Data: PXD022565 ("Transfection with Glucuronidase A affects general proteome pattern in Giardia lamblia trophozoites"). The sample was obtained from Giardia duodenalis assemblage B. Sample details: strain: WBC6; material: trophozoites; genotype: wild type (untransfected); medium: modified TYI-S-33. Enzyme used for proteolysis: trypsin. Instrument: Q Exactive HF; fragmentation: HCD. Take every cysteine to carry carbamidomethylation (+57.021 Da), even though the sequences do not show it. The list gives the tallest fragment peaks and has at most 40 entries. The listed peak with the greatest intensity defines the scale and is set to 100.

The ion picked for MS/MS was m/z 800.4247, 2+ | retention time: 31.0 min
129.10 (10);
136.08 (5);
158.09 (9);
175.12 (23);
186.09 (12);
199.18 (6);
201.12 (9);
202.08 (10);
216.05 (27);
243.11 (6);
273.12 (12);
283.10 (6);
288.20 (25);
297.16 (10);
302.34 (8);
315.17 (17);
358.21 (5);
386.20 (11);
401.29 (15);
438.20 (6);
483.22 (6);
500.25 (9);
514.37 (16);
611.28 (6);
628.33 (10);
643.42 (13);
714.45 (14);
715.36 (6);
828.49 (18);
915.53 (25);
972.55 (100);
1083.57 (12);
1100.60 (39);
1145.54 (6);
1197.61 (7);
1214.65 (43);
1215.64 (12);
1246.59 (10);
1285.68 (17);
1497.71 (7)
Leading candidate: ISNANQGSNAELILR
ID confidence: high, 99%
Calculated monoisotopic mass: 1598.8376 Da
Explained intensity: 80%
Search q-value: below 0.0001
Order not shown by the fragments: I1-S2
Fragment ions:
y9 972.55
y11 1214.65
y10 1100.60
y8 915.53
y2 288.20
y1 175.12
y7 828.49
b3 315.17
y12 1285.68
y4 514.37
y3 401.29
y6 714.45
y5 643.42
int(SNA) 273.12
y10-NH3 1083.57
int(NA) 186.09
b4 386.20
b3-H2O 297.16
int(SN) 202.08
b2 201.12
b5 500.25
y1-NH3 158.09
y11-NH3 1197.61
int(NQ) 243.11
b5-NH3 483.22
b6-NH3 611.28
a4 358.21